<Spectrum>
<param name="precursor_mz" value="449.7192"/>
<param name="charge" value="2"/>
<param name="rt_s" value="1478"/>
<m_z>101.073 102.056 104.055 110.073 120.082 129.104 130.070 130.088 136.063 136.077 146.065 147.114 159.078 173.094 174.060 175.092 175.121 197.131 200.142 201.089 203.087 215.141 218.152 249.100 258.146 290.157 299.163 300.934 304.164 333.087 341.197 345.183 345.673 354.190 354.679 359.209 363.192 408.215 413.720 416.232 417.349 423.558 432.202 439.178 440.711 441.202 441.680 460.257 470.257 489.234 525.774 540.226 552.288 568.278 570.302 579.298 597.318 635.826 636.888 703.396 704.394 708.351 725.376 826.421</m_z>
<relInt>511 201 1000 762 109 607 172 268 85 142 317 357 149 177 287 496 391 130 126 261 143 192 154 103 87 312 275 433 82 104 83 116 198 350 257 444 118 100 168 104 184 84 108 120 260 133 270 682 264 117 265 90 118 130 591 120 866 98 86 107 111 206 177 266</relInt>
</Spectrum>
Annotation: 175.121: y1, 359.209: y3, 460.257: y4, 597.318: y5, 299.163: y5(2+), 725.376: y6, 363.192: y6(2+), 174.060: b1, 439.178: b3, 540.226: b4, 341.197: y3-H2O, 579.298: y5-H2O, 290.157: y5-H2O(2+), 708.351: y6-NH3, 354.190: y6-H2O(2+), 354.679: y6-NH3(2+), 146.065: a1, 440.711: precursor-H2O(2+), 441.202: precursor-NH3(2+), 101.073: Q immonium, 104.055: M immonium, 110.073: H immonium
Proposed sequence: (ac)-MQHTPSR - 0.99
PTMs: acetylation on the N-terminus | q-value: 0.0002 | Protein: Rod shape-determining protein RodA (KII88_08635, A0AB35G1C9) | Protein positions: 1-7 | Order taken from the database: P5-S6

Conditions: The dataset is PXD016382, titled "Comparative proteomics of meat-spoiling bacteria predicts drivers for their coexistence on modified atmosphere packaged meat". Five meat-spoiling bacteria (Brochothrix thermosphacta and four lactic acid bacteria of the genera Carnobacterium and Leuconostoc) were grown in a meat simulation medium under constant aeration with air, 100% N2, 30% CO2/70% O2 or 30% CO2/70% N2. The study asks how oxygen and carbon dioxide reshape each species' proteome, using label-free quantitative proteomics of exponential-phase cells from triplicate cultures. Sample conditions: material: bacterial cells; medium: meat simulation medium; time: exponential growth phase. Digestion of the proteins employed trypsin. Run on Q Exactive HF-X, fragmented with HCD.